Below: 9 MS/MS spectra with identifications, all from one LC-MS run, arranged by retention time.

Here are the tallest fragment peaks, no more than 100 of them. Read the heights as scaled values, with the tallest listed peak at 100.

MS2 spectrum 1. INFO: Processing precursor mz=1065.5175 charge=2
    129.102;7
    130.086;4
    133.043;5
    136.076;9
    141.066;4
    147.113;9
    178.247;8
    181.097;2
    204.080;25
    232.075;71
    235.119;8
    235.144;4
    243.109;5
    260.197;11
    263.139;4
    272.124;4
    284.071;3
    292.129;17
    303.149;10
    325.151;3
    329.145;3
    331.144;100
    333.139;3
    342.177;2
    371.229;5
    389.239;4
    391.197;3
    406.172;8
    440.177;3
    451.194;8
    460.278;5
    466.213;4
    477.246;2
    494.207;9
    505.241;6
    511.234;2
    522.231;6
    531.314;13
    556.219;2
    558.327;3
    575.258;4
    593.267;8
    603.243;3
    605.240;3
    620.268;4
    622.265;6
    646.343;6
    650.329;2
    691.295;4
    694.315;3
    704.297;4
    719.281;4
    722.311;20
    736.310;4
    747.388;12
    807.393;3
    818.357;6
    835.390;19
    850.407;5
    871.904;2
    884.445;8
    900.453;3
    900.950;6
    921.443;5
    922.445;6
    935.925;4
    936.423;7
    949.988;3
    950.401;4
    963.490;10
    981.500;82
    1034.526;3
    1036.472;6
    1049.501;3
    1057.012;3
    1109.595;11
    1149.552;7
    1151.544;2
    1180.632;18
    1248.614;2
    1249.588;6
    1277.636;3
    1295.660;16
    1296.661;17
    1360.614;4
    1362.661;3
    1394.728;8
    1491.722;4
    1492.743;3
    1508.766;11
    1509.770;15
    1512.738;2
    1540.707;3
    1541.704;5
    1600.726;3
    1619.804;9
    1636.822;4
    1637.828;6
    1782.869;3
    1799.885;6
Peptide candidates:
1) C(cam)AVYQNVDAKPHTDAAEIK, firm
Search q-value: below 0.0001; Source protein: Malonyl CoA-acyl carrier protein transacylase (fabD, A0A0H5B1Y7); Taxon: Prevotella intermedia; Order not fixed by the main ion series: C1-A2
Marked peaks: y1-H2O 129.10, y1-NH3 130.09, a1 133.04, imm Y 136.08, y1 147.11, a2 204.08, b2 232.08, int. PH 235.12, int. VY-CO 235.14, int. QN 243.11, y2 260.20, int. VY 263.14, int. AAE 272.12, int. YQ 292.13, a3 303.15, int. NVD 329.15, b3 331.14, int. QNV 342.18, y3-H2O 371.23, y3 389.24, int. VYQ 391.20, int. YQN 406.17, int. PHTD 451.19, y4 460.28, a4 466.21, b4 494.21, int. VYQN 505.24, int. PHTDA 522.23, y5 531.31, int. PHTDAA 593.27, b5-NH3 605.24, b5 622.27, y6 646.34, b6-NH3 719.28, b6 736.31, y7 747.39, b7-NH3 818.36, y8 884.45, y16^2+ 900.45, y16^2+ iso1 900.95, b17^2+ 935.93, b17^2+ iso1 936.42, y17^2+ 949.99, b8 950.40, y9-H2O 963.49, y9 981.50, precursor-NH3^2+ 1057.01, y10 1109.60, y11 1180.63, y12-H2O 1277.64, y12 1295.66, y12 iso1 1296.66, y13 1394.73, y14 1508.77, y14 iso1 1509.77, y15-NH3 1619.80, y15 1636.82, y15 iso1 1637.83, y16-NH3 1782.87, y16 1799.89

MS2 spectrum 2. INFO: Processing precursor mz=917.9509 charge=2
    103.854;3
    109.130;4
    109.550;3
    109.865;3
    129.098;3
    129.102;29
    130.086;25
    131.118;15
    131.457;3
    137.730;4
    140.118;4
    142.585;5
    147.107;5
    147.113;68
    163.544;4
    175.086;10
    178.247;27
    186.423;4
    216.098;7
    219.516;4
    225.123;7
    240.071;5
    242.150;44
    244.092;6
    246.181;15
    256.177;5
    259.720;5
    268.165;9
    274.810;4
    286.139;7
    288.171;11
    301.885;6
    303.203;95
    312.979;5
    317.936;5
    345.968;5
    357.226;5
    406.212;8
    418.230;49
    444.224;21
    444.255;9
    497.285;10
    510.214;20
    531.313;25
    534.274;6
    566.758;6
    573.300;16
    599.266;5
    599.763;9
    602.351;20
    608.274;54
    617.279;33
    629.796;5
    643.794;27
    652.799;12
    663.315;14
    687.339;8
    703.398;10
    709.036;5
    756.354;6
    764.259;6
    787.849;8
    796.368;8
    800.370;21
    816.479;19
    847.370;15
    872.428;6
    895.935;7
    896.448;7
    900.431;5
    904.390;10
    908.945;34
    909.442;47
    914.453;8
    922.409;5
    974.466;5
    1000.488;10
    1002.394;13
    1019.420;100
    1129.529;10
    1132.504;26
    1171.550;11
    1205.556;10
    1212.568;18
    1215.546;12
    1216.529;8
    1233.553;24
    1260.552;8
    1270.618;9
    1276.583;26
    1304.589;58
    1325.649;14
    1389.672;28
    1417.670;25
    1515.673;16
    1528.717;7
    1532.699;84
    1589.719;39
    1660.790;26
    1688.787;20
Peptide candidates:
1) RVTSENC(cam)GDLTAIDGVK, firm
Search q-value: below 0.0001; Order not fixed by the main ion series: R1-V2
Marked peaks: y1-H2O 129.10, y1-NH3 130.09, y1 147.11, int. EN-CO 216.10, int. EN 244.09, y2 246.18, b2 256.18, int. GDL 286.14, y3 303.20, b3 357.23, y4 418.23, b4 444.26, b9^2+ 510.21, y5 531.31, b10^2+ 566.76, b5 573.30, y6 602.35, b11-H2O^2+ 608.27, b11^2+ 617.28, b12-H2O^2+ 643.79, b12^2+ 652.80, b6 687.34, y7 703.40, y8 816.48, b7 847.37, b8 904.39, precursor-H2O^2+ 908.95, precursor-NH3^2+ 909.44, b9-NH3 1002.39, b9 1019.42, b10 1132.50, a11 1205.56, b11-H2O 1215.55, b11-NH3 1216.53, b11 1233.55, b12 1304.59, a13 1389.67, b13 1417.67, b14-NH3 1515.67, b14 1532.70, b15 1589.72, y16-H2O 1660.79, b16 1688.79

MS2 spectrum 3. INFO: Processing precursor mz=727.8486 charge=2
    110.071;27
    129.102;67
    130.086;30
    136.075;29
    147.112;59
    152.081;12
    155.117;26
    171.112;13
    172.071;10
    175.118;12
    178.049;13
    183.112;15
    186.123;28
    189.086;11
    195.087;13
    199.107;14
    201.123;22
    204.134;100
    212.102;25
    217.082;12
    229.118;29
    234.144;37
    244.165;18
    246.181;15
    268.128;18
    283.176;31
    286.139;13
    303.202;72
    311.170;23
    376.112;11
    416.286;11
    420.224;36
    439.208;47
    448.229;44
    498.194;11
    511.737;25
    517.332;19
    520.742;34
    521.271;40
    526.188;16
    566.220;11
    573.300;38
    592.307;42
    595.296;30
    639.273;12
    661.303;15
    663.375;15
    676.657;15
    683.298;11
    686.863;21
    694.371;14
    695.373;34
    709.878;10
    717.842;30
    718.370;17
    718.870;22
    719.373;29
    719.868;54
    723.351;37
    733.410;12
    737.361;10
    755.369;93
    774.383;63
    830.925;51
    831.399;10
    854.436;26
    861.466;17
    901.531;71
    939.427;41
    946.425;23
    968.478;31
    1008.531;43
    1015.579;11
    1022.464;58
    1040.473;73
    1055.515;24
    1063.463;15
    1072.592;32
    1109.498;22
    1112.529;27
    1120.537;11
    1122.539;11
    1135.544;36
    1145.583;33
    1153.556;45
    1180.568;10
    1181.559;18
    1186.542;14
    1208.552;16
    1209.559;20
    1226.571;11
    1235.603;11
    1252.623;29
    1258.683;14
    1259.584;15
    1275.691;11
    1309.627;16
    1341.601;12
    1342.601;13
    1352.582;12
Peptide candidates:
1) LDNGSNVYATWSK, firm
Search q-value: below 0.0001; Order not fixed by the main ion series: none
Marked peaks: y1-H2O 129.10, y1-NH3 130.09, imm Y 136.08, y1 147.11, a2 201.12, b2 229.12, y2 234.14, y3 420.22, y4 521.27, y5 592.31, b7-NH3 683.30, y6-H2O 737.36, y6 755.37, y7 854.44, y8 968.48, y9 1055.52, y10 1112.53, y11-H2O 1208.55, y11-NH3 1209.56, y11 1226.57, y12 1341.60, y12 iso1 1342.60

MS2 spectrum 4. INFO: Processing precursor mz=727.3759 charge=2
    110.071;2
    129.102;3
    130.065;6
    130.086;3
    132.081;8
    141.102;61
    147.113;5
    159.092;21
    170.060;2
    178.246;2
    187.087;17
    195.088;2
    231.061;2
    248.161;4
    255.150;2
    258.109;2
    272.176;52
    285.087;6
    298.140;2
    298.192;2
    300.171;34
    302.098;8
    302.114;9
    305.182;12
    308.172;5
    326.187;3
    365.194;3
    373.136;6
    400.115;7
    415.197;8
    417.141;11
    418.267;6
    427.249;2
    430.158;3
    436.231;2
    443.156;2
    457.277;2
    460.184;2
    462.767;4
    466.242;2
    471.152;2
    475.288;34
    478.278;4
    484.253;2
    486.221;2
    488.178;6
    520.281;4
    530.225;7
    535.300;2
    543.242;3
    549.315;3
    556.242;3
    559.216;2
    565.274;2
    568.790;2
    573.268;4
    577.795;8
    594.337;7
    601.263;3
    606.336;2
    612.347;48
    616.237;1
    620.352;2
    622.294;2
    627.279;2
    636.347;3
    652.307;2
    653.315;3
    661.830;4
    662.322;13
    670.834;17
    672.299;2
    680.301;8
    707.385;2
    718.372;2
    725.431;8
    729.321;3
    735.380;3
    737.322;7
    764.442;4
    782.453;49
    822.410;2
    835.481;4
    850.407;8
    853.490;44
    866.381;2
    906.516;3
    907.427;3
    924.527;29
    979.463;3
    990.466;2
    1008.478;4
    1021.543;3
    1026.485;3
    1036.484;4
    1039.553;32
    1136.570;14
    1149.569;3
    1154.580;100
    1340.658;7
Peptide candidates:
1) LWDDAAGIHGLGTK, firm
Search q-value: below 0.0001; Order not fixed by the main ion series: none
Marked peaks: imm H 110.07, y1-H2O 129.10, y1-NH3 130.09, y1 147.11, imm W 159.09, int. HG 195.09, int. DD 231.06, y2 248.16, int. DAA 258.11, a2 272.18, b2 300.17, int. DDA 302.10, int. WD 302.11, y3 305.18, int. GIH 308.17, int. GIHG 365.19, int. DDAA 373.14, b3 415.20, int. WDD 417.14, y4 418.27, y9^2+ 427.25, y5-H2O 457.28, y10^2+ 462.77, y5 475.29, int. WDDA 488.18, y11^2+ 520.28, b4 530.23, y12-H2O^2+ 568.79, a5 573.27, y12^2+ 577.80, y6-H2O 594.34, b5 601.26, y6 612.35, y13-H2O^2+ 661.83, y13-NH3^2+ 662.32, y13^2+ 670.83, b6 672.30, precursor-H2O^2+ 718.37, y7 725.43, b7 729.32, y8-H2O 764.44, y8 782.45, y9-H2O 835.48, y9 853.49, y10-H2O 906.52, y10 924.53, b9 979.46, y11-H2O 1021.54, b10 1036.48, y11 1039.55, y12-H2O 1136.57, b11 1149.57, y12 1154.58, y13 1340.66

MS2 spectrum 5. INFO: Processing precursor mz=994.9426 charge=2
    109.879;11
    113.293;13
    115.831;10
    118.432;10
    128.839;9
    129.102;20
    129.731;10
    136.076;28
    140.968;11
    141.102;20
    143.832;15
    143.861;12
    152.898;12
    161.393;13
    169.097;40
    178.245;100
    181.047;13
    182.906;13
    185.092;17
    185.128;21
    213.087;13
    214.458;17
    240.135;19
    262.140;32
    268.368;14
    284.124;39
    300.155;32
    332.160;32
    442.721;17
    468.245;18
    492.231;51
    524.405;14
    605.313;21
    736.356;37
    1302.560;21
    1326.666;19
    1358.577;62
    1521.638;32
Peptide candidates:
1) LADPAYGGDETYMITEDK, good
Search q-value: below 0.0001; Order not fixed by the main ion series: L1-A2, P4-A5, G7-Y12, T15-E16, D17-K18
Marked peaks: y1-H2O 129.10, imm Y 136.08, b2 185.13, y2 262.14, int. ADP 284.12, b3 300.16, int. PAY 332.16, b5 468.25, y4 492.23, y5 605.31, y6 736.36, y12 1358.58, y13 1521.64

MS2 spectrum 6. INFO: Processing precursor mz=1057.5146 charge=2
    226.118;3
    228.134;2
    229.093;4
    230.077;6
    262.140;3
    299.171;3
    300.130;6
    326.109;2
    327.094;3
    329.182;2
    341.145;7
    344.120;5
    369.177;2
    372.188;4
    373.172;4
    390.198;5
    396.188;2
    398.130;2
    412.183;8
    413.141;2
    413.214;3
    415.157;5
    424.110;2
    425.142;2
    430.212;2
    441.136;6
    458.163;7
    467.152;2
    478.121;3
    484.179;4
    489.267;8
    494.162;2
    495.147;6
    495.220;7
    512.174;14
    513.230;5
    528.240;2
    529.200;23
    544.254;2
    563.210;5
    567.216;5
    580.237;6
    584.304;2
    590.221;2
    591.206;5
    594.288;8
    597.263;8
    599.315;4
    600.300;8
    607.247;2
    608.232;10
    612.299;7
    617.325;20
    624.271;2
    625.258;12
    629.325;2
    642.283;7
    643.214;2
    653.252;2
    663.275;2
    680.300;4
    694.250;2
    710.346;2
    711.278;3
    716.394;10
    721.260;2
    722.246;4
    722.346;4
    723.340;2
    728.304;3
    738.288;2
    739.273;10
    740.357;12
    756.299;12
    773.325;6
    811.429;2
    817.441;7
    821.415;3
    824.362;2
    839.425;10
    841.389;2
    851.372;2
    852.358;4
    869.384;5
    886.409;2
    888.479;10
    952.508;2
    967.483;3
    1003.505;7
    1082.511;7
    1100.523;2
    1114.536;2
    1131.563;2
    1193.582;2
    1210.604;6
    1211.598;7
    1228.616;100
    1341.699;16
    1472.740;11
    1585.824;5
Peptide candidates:
1) NDNNALMIPQDATVQVQDK, firm
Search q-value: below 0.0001; Order not fixed by the main ion series: N1-D2, D18-K19
Marked peaks: int. PQ 226.12, int. VQ 228.13, int. NN 229.09, b2 230.08, y2 262.14, int. NAL 299.17, int. NNA 300.13, b3-H2O 326.11, b3-NH3 327.09, int. TVQ 329.18, int. PQD 341.15, b3 344.12, y3-H2O 372.19, y3-NH3 373.17, y3 390.20, int. PQDA 412.18, int. NNAL 413.21, int. DNNA 415.16, int. NALM 430.21, b4-NH3 441.14, b4 458.16, y4 489.27, b5-NH3 512.17, int. PQDAT 513.23, b5 529.20, y5-H2O 599.32, y5-NH3 600.30, int. PQDATV 612.30, y5 617.33, b6-H2O 624.27, b6-NH3 625.26, b6 642.28, y6 716.39, b7-NH3 756.30, b7 773.33, y7 817.44, b8-NH3 869.38, b8 886.41, y8 888.48, y9 1003.51, y10-NH3 1114.54, y10 1131.56, y11-H2O 1210.60, y11-NH3 1211.60, y11 1228.62, y12 1341.70, y13 1472.74, y14 1585.82

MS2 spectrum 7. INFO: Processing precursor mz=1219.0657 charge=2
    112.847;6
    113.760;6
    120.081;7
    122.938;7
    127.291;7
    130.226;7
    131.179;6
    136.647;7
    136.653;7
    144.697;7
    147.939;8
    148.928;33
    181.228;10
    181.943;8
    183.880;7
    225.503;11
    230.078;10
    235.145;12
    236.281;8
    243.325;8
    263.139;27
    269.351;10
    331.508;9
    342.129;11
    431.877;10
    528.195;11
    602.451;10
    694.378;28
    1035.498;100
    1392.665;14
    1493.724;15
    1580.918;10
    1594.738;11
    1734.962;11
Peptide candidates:
1) VYFATM(ox)NTTTQQPEDGEFTLK, good
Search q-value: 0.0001; Order not fixed by the main ion series: V1-Y2, F3-T8, T10-Q12, P13-D15, G16-K21
Marked peaks: imm F 120.08, a2 235.15, b2 263.14, int. PED 342.13, int. PEDGE 528.20, y6 694.38, y9 1035.50, y12 1392.67, y13 1493.72

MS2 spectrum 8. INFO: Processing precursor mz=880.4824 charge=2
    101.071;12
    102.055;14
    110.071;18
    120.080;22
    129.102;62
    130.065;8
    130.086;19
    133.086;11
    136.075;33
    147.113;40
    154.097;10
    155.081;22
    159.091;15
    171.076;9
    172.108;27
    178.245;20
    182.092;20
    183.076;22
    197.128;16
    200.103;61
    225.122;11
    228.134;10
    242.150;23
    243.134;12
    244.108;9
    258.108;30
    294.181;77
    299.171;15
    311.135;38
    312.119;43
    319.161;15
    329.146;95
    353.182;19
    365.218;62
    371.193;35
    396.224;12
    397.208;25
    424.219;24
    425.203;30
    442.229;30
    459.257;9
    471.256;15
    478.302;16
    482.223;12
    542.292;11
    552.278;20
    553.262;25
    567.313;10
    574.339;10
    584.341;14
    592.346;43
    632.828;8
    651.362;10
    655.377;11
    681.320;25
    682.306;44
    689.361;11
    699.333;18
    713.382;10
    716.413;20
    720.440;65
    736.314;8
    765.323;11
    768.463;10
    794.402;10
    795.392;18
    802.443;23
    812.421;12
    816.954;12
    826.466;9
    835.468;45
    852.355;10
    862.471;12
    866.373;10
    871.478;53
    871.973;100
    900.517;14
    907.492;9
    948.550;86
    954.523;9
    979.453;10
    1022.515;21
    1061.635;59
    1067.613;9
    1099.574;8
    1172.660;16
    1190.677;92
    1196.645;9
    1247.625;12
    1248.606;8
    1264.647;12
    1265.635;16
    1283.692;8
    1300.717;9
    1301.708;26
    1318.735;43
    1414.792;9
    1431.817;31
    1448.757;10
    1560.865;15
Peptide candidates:
1) QAELQEILDKNIAFK, firm
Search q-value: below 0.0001; Order not fixed by the main ion series: Q1-A2
Marked peaks: a1 101.07, imm E 102.06, imm F 120.08, y1-H2O 129.10, y1-NH3 130.09, y1 147.11, a2 172.11, b2-H2O 182.09, b2-NH3 183.08, b2 200.10, int. EL-H2O 225.12, int. NI 228.13, int. LQ 242.15, int. EL 243.13, int. QE 258.11, y2 294.18, int. NIA 299.17, b3-H2O 311.14, b3-NH3 312.12, b3 329.15, int. ELQ-H2O 353.18, y3 365.22, int. ELQ 371.19, b4-H2O 424.22, b4-NH3 425.20, b4 442.23, int. LDKN 471.26, y4 478.30, b5-H2O 552.28, b5-NH3 553.26, y5 592.35, b11-H2O^2+ 632.83, y11-NH3^2+ 651.36, b6-H2O 681.32, b6-NH3 682.31, b6 699.33, y12^2+ 716.41, y6 720.44, b7-H2O 794.40, b7-NH3 795.39, b7 812.42, y7 835.47, precursor-H2O^2+ 871.48, precursor-NH3^2+ 871.97, b8-H2O 907.49, y8 948.55, b9-H2O 1022.52, y9 1061.64, y10-H2O 1172.66, y10 1190.68, b11-H2O 1264.65, b11-NH3 1265.64, y11-H2O 1300.72, y11-NH3 1301.71, y11 1318.74, y12-NH3 1414.79, y12 1431.82, y13 1560.87

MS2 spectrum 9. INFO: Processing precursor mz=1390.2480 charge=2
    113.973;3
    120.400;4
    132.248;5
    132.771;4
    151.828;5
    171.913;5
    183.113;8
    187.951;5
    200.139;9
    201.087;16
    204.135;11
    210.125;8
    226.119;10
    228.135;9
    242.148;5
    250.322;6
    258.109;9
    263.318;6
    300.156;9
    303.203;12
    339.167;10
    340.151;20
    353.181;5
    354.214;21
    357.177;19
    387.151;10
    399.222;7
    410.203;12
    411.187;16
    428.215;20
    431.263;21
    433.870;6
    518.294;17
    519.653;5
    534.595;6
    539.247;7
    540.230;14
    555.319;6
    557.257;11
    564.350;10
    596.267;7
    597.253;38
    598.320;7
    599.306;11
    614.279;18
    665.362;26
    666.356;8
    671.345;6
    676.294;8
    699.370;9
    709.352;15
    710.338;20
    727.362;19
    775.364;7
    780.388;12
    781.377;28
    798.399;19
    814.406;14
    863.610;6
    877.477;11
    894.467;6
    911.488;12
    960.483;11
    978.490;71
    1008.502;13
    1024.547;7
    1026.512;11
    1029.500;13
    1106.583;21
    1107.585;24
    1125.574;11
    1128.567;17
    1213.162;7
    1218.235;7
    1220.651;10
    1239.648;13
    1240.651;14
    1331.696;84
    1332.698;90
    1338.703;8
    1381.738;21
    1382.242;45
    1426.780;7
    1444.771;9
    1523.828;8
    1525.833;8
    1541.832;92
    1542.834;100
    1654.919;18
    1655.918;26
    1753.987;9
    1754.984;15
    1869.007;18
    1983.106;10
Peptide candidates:
1) QVEAEGIAIDVLPLPQKPTDFSGAVGK, firm
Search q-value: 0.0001; Order not fixed by the main ion series: Q1-V2, P15-Q16, P18-T19, G23-A24, G26-K27
Marked peaks: a2 200.14, int. EA 201.09, y2 204.14, b2-H2O 210.13, int. PQ 226.12, b2 228.14, int. GIA 242.15, int. AEG 258.11, int. VEA 300.16, y3 303.20, b3-H2O 339.17, b3-NH3 340.15, int. PQK 354.21, b3 357.18, int. EAEG 387.15, int. AIDV 399.22, b4-H2O 410.20, b4-NH3 411.19, b4 428.22, y5 431.26, y6 518.29, b5-H2O 539.25, b5-NH3 540.23, b5 557.26, int. PLPQK 564.35, b6-H2O 596.27, b6-NH3 597.25, b6 614.28, y7 665.36, y13^2+ 666.36, a7 699.37, b7-H2O 709.35, b7-NH3 710.34, b7 727.36, y8 780.39, b8-NH3 781.38, b8 798.40, b9 911.49, y10-H2O 960.48, y10 978.49, b10-H2O 1008.50, b10 1026.51, y11 1106.58, y11 iso1 1107.59, b11 1125.57, b12-H2O 1220.65, y13 1331.70, y13 iso1 1332.70, precursor-NH3^2+ 1381.74, precursor-NH3^2+ iso1 1382.24, y14-H2O 1426.78, y14 1444.77, y15-H2O 1523.83, y15 1541.83, y15 iso1 1542.83, y16 1654.92, y16 iso1 1655.92, y17 1753.99, y17 iso1 1754.98, y18 1869.01

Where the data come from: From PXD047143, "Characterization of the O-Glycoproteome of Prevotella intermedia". The origin of the sample is Prevotella intermedia ATCC 25611 = DSM 20706. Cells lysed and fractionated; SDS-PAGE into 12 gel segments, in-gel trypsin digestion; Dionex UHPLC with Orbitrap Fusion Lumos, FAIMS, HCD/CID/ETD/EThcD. The sample: strain: ATCC 25611. The proteins were cleaved with trypsin. The measurements were made on Orbitrap Fusion Lumos.